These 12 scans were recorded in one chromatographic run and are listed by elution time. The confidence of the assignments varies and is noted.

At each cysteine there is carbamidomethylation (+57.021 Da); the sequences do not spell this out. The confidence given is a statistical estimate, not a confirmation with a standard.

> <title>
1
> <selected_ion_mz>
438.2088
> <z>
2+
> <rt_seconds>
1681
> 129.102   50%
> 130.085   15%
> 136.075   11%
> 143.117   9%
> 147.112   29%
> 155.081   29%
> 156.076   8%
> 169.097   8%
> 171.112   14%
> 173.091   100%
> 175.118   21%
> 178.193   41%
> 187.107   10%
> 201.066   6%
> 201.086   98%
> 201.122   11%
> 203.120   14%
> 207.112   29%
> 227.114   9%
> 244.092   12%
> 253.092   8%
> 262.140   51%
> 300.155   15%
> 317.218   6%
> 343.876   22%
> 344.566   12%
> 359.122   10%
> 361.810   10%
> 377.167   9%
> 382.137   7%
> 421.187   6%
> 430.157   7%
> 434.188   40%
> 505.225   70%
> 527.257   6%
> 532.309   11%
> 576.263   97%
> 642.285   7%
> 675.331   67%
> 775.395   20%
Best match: AEVAAGDDK
Estimated confidence: 99%
Not ruled out: none found
Mods: none
Elemental formula: C35H58N10O16
Calculated monoisotopic mass: 874.4032 Da
Observed mass: 874.403 Da
Residues whose order the peaks leave open: A1-E2
Explained peaks: {"147.11": "y1", "262.14": "y2", "377.17": "y3", "434.19": "y4", "505.23": "y5", "576.26": "y6", "675.33": "y7", "201.09": "b2", "300.16": "b3", "129.10": "y1-H2O", "130.09": "y1-NH3", "173.09": "a2", "143.12": "VA-CO internal", "171.11": "VA internal", "244.09": "AGD internal", "359.12": "AGDD internal"}

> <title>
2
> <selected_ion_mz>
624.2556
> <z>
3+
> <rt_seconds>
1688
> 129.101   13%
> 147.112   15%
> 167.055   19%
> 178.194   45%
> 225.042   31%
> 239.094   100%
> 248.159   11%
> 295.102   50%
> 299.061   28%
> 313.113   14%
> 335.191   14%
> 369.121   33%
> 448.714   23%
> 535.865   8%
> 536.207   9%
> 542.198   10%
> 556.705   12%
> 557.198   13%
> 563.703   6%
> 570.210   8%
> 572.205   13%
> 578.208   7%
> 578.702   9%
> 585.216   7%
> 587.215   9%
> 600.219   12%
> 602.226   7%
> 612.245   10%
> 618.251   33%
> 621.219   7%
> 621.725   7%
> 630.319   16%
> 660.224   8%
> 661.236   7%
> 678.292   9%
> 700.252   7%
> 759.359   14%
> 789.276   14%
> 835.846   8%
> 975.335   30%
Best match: M[Oxidation]ADE[Dehydrated]AGSEADHEGTHSTK
Estimated confidence: 35%
Not ruled out: M[Oxidation]AD[Dehydrated]EAGSEADHEGTHSTK, probability 35%
Too few site-determining ions to place the modification firmly.
Observed mass: 1869.745 Da
Explained peaks (best match): {"147.11": "y1", "248.16": "y2", "335.19": "y3", "630.32": "y6", "759.36": "y7", "448.71": "y8(2+)", "678.29": "y13(2+)", "660.22": "b7", "789.28": "b8", "975.34": "b10", "556.71": "b11(2+)", "621.22": "b12(2+)", "700.25": "b14(2+)", "129.10": "y1-H2O", "618.25": "prec-H2O(3+)", "621.73": "b12(2+)+i"}

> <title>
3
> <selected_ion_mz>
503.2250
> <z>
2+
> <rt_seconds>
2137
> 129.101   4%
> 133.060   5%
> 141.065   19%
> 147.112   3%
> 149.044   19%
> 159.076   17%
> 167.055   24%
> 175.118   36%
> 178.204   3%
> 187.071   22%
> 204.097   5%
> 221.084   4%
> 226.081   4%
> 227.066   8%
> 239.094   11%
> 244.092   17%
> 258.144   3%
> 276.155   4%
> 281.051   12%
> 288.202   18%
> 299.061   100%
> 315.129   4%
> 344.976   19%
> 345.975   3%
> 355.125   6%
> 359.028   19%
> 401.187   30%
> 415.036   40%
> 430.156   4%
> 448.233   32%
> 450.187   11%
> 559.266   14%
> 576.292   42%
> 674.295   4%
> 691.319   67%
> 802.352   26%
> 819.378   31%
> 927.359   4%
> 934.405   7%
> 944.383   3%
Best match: ADQDQCIR
Estimated confidence: 99%
Not ruled out: none found
Mods: only the fixed ones
Elemental formula: C38H64N14O16S
Calculated monoisotopic mass: 1004.4345 Da
Observed mass: 1004.435 Da
Residues whose order the peaks leave open: none
Explained peaks: {"175.12": "y1", "288.20": "y2", "448.23": "y3", "576.29": "y4", "691.32": "y5", "819.38": "y6", "934.41": "y7", "187.07": "b2", "315.13": "b3", "430.16": "b4", "559.27": "y4-NH3", "674.30": "y5-NH3", "802.35": "y6-NH3", "401.19": "y6-H2O(2+)", "159.08": "a2", "244.09": "DQ internal"}

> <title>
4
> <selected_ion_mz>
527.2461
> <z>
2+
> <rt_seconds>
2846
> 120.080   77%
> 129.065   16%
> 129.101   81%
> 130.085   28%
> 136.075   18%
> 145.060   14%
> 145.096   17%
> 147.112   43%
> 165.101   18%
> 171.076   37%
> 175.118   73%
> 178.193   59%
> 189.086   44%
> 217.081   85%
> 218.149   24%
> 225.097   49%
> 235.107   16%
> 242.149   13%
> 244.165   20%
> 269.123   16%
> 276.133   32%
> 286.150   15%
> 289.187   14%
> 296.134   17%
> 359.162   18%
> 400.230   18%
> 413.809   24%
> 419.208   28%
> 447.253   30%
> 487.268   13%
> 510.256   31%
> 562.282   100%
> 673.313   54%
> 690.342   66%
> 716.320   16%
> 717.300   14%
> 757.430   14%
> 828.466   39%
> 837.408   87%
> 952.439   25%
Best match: TDFQDSAAAK
Estimated confidence: 99%
Not ruled out: none found
Mods: none
Elemental formula: C44H68N12O18
Calculated monoisotopic mass: 1052.4775 Da
Observed mass: 1052.478 Da
Residues whose order the peaks leave open: S6-A7
Explained peaks: {"147.11": "y1", "218.15": "y2", "289.19": "y3", "447.25": "y5", "562.28": "y6", "690.34": "y7", "837.41": "y8", "419.21": "y8(2+)", "952.44": "y9", "217.08": "b2", "129.10": "y1-H2O", "130.09": "y1-NH3", "673.31": "y7-NH3", "189.09": "a2", "276.13": "FQ internal", "120.08": "imm. F"}

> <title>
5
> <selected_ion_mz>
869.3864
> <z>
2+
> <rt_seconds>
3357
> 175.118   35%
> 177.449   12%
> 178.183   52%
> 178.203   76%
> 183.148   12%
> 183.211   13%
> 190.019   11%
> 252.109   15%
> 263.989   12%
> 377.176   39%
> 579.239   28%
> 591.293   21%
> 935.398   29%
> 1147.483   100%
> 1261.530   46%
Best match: PLEHNPDQLDSDSDR
Estimated confidence: 90%
Not ruled out: none found
Mods: none
Elemental formula: C70H108N22O30
Calculated monoisotopic mass: 1736.7602 Da
Observed mass: 1736.758 Da
Residues whose order the peaks leave open: P1-H4, P6-D7, Q8-D10, S11-D12, S13-D14
Explained peaks: {"175.12": "y1", "377.18": "y3", "579.24": "y5", "935.40": "y8", "1147.48": "y10", "1261.53": "y11", "591.29": "b5", "183.15": "a2", "252.11": "HN internal"}

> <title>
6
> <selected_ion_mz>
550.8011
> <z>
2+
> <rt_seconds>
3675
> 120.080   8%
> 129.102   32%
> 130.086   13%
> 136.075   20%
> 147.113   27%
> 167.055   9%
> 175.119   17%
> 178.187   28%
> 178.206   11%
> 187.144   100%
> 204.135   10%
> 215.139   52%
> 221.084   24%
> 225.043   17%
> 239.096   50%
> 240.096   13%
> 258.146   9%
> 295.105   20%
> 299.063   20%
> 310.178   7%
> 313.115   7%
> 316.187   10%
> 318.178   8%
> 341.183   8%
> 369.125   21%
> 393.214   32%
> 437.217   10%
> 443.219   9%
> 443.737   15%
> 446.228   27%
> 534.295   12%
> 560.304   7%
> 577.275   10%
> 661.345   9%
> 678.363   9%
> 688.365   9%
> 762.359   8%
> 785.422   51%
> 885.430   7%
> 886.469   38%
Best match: TITPQEINGK
Estimated confidence: 99%
Not ruled out: none found
Mods: none
Elemental formula: C47H81N13O17
Calculated monoisotopic mass: 1099.5873 Da
Observed mass: 1099.588 Da
Residues whose order the peaks leave open: T1-I2, E6-I7
Explained peaks: {"147.11": "y1", "204.14": "y2", "318.18": "y3", "560.30": "y5", "688.37": "y6", "785.42": "y7", "393.21": "y7(2+)", "886.47": "y8", "443.74": "y8(2+)", "215.14": "b2", "316.19": "b3", "129.10": "y1-H2O", "130.09": "y1-NH3", "187.14": "a2"}

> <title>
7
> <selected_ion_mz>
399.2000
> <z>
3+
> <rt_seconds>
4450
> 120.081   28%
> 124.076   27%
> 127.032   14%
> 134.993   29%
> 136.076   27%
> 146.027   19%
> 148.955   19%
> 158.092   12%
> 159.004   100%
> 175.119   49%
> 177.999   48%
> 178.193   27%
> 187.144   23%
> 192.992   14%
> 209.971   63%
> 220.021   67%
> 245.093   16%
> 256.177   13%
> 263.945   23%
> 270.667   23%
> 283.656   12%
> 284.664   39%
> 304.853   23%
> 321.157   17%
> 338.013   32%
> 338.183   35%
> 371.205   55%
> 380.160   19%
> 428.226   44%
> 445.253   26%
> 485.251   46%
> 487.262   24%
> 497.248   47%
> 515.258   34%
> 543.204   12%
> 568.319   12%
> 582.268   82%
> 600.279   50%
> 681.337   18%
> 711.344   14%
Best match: RVDGSVD[Dehydrated]FYR
Estimated confidence: 80%
Not ruled out: none found
Observed mass: 1194.578 Da
Explained peaks: {"175.12": "y1", "338.18": "y2", "485.25": "y3", "582.27": "y4", "681.34": "y5", "256.18": "b2", "371.21": "b3", "428.23": "b4", "515.26": "b5", "711.34": "b7", "158.09": "y1-NH3", "321.16": "y2-NH3", "120.08": "b2-NH3(2+)", "497.25": "b5-H2O", "487.26": "a5", "245.09": "D[Dehydrated]F internal", "136.08": "imm. Y"}

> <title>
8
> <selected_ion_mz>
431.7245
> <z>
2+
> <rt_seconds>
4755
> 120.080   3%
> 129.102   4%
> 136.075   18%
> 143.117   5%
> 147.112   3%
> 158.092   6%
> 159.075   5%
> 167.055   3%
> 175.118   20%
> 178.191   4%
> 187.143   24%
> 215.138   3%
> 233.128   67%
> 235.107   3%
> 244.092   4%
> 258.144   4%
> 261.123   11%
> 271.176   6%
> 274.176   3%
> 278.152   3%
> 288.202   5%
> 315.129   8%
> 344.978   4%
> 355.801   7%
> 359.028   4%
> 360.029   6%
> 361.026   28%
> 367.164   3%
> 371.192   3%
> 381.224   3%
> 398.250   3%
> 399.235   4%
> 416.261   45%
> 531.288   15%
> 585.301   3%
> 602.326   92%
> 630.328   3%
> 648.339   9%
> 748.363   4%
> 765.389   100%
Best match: PYADQLR
Estimated confidence: 99%
Not ruled out: none found
Mods: none
Elemental formula: C38H59N11O12
Calculated monoisotopic mass: 861.4345 Da
Observed mass: 861.434 Da
Residues whose order the peaks leave open: none
Explained peaks: {"175.12": "y1", "288.20": "y2", "416.26": "y3", "531.29": "y4", "602.33": "y5", "765.39": "y6", "261.12": "b2", "158.09": "y1-NH3", "271.18": "y2-NH3", "398.25": "y3-H2O", "399.24": "y3-NH3", "585.30": "y5-NH3", "748.36": "y6-NH3", "233.13": "a2", "235.11": "YA internal", "244.09": "DQ internal", "315.13": "ADQ internal", "136.08": "imm. Y"}

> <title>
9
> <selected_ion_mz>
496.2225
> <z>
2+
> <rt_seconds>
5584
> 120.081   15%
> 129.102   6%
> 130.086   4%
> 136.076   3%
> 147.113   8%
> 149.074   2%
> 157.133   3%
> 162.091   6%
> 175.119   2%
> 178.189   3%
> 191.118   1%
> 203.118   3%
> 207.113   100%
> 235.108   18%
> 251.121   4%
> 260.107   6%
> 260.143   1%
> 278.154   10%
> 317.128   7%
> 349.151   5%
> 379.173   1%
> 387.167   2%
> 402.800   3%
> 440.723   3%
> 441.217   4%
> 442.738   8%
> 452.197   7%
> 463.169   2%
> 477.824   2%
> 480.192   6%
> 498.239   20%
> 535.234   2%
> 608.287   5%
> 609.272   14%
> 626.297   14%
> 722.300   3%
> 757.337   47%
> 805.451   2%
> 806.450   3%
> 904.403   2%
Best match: SFMQGYMK
Estimated confidence: 99%
Not ruled out: none found
Mods: none
Elemental formula: C44H66N10O12S2
Calculated monoisotopic mass: 990.4303 Da
Observed mass: 990.430 Da
Residues whose order the peaks leave open: none
Explained peaks: {"147.11": "y1", "278.15": "y2", "441.22": "y3", "498.24": "y4", "626.30": "y5", "757.34": "y6", "379.17": "y6(2+)", "904.40": "y7", "235.11": "b2", "129.10": "y1-H2O", "130.09": "y1-NH3", "260.14": "y2-H2O", "609.27": "y5-NH3", "207.11": "a2", "260.11": "MQ internal", "317.13": "MQG internal", "349.15": "QGY internal", "480.19": "MQGY internal", "120.08": "imm. F", "136.08": "imm. Y"}

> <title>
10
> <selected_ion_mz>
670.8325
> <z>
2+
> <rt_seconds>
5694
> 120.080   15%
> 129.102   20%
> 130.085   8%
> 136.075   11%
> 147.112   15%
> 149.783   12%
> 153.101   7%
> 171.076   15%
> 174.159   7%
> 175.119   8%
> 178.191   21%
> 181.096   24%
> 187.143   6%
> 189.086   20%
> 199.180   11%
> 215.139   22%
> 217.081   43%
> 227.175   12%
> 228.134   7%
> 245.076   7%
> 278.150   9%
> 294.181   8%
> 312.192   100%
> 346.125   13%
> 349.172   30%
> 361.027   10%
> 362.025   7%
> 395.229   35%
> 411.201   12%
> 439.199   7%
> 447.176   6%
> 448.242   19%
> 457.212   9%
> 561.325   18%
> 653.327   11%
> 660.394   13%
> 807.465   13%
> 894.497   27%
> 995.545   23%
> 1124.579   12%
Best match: TDETSFVLVSDK
Estimated confidence: 99%
Not ruled out: none found
Mods: none
Elemental formula: C58H93N13O23
Calculated monoisotopic mass: 1339.6507 Da
Observed mass: 1339.650 Da
Residues whose order the peaks leave open: T1-D2, S10-D11
Explained peaks: {"147.11": "y1", "349.17": "y3", "448.24": "y4", "561.33": "y5", "660.39": "y6", "807.47": "y7", "894.50": "y8", "995.55": "y9", "1124.58": "y10", "217.08": "b2", "346.13": "b3", "447.18": "b4", "129.10": "y1-H2O", "130.09": "y1-NH3", "395.23": "y7-H2O(2+)", "189.09": "a2", "245.08": "DE internal", "120.08": "imm. F"}

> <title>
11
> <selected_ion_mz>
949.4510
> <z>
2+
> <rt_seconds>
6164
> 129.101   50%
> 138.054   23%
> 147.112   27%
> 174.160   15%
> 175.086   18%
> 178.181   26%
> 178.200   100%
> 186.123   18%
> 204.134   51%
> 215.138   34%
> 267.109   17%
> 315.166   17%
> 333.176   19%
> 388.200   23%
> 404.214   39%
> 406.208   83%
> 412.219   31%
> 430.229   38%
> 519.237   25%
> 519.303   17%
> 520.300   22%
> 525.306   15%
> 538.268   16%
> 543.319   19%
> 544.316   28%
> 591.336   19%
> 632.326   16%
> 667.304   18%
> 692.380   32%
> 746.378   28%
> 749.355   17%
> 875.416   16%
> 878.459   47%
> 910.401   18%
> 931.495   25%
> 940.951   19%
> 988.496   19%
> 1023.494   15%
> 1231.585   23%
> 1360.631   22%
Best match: ELASHEGWLENIDAEGK
Estimated confidence: 99%
Not ruled out: none found
Mods: none
Elemental formula: C82H124N22O30
Calculated monoisotopic mass: 1896.8854 Da
Observed mass: 1896.887 Da
Residues whose order the peaks leave open: E1-S4, G7-W8
Explained peaks: {"147.11": "y1", "204.13": "y2", "333.18": "y3", "404.21": "y4", "519.24": "y5", "632.33": "y6", "746.38": "y7", "875.42": "y8", "988.50": "y9", "1231.59": "y11", "1360.63": "y12", "749.36": "y13(2+)", "538.27": "b5", "667.30": "b6", "910.40": "b8", "1023.49": "b9", "129.10": "y1-H2O", "186.12": "y2-H2O", "315.17": "y3-H2O", "215.14": "a2", "940.95": "prec-NH3(2+)"}

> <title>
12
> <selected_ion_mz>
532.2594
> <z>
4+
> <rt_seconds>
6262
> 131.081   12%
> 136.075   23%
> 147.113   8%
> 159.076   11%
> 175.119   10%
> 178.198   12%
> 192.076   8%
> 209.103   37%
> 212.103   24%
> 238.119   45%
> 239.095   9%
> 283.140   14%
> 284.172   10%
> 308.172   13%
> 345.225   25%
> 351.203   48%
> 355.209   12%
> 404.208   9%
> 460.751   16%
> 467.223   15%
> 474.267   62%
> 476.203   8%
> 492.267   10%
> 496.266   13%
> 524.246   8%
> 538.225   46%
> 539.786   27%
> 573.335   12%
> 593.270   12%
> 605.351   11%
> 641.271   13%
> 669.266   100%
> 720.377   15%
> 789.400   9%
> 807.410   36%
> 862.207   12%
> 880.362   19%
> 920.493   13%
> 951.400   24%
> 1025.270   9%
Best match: none found
Observed mass: 2125.008 Da

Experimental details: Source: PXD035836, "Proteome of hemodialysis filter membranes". The sample analysed here came from Homo sapiens. Dialyzers rinsed with saline, adsorbed proteins eluted with chaotropic buffer; SP3 digestion with trypsin/LysC, peptide desalting; nanoLC C18 reversed phase, label-free DDA on Orbitrap Fusion Lumos or Orbitrap Exploris 480 with FAIMS (-40/-60 V), technical duplicates. Recorded for this sample: material: hemodialysis membrane eluate; clinical group: end stage renal disease; treatment: hemodialysis; extract: chaotropic buffer elution; method: Orbitrap Fusion Lumos. Enzymatic digestion was performed using trypsin. The technique used to fragment the peptides was HCD.